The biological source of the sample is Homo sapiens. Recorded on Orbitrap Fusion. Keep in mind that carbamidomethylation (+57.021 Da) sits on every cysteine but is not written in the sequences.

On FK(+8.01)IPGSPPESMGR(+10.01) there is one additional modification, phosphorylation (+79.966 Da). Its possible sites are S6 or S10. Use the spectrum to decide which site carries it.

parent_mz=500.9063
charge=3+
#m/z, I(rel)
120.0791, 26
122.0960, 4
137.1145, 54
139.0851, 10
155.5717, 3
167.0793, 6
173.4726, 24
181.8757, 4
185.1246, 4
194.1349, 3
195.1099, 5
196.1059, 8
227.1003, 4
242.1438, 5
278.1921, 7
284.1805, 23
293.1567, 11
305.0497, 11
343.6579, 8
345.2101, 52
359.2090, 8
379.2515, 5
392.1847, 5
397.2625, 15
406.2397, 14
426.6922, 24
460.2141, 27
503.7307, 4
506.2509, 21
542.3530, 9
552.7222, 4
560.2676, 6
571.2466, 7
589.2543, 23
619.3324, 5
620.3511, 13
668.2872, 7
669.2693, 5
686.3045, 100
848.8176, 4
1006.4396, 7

y4 at 460.2141, y5 at 589.2543 and y6 at 686.3045 will fit S6 but will not fit S10. The location is S6: FK(+8.01)IPGS(+79.97)PPESMGR(+10.01).

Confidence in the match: very high
What each peak is: 686.3045 -> y6, 460.2141 -> y4, 120.0791 -> imm(F), 426.6922 -> y8-H3PO4^2, 589.2543 -> y5, 284.1805 -> b2, 397.2625 -> b3, 620.3511 -> b6-H3PO4, 343.6579 -> y6^2, 359.2090 -> b7-H3PO4^2, 1006.4396 -> y10-H3PO4, 668.2872 -> y6-H2O, 571.2466 -> y5-H2O, 560.2676 -> y11-H3PO4^2, 195.1099 -> int(PP), 242.1438 -> y2, 379.2515 -> b3-H2O, 392.1847 -> y7^2, 552.7222 -> y10^2, 227.1003 -> int(PE), 185.1246 -> y1, 503.7307 -> y10-H3PO4^2